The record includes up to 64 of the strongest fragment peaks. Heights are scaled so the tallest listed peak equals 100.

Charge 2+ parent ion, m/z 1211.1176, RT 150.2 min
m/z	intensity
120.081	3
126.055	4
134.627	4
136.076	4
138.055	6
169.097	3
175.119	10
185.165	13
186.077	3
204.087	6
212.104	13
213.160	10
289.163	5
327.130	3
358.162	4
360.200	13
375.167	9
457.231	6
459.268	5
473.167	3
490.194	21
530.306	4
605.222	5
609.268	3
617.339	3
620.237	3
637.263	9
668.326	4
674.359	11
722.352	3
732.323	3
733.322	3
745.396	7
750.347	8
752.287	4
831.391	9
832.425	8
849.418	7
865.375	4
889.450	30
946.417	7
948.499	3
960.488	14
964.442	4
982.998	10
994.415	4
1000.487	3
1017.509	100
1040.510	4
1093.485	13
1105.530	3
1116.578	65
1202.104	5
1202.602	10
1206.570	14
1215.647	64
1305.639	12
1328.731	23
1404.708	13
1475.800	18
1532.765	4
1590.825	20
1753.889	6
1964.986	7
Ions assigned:
  175.119 y1
  289.163 y2
  360.200 y3
  459.268 y4
  530.306 y5
  617.339 y6
  674.359 y7
  745.396 y8
  832.425 y9
  889.450 y10
  960.488 y11
  1017.509 y12
  1116.578 y13
  1215.647 y14
  1328.731 y15
  1475.800 y16
  1590.825 y17
  1753.889 y18
  1964.986 y20
  982.998 y20 2+
  1040.510 y21 2+
  213.160 b2
  457.231 b4
  668.326 b6
  831.391 b7
  946.417 b8
  1093.485 b9
  1206.570 b10
  1305.639 b11
  1404.708 b12
  1532.765 b14
  1000.487 y12-NH3
  185.165 a2
  1202.104 parent-H2O 2+
  1202.602 parent-NH3 2+
  212.104 internal PN
  327.130 internal DPN
  358.162 internal LED
  375.167 internal PNY
  490.194 internal DPNY
  637.263 internal PNYDF
  750.347 internal PNYDFI
  120.081 F immonium
  136.076 Y immonium
Proposed peptide: VLEDPNYDFIVVGAGSAGSAVANR - almost certain
Molecular formula: C106H165N29O36
Share of listed intensity explained: 89%
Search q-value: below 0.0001
Protein: Glucose-methanol-choline oxidoreductase N-terminal domain-containing protein (101741674, A0A8R2R0S0)
Precursor neutral mass: 2420.221 Da

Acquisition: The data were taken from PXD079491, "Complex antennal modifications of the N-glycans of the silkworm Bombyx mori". Origin (species): Bombyx mori. Conditions of this sample: extract: HILIC glycopeptide enrichment, trypsin in-solution digest. The sample was digested using trypsin. Spectra from Q Exactive HF, fragmentation method HCD.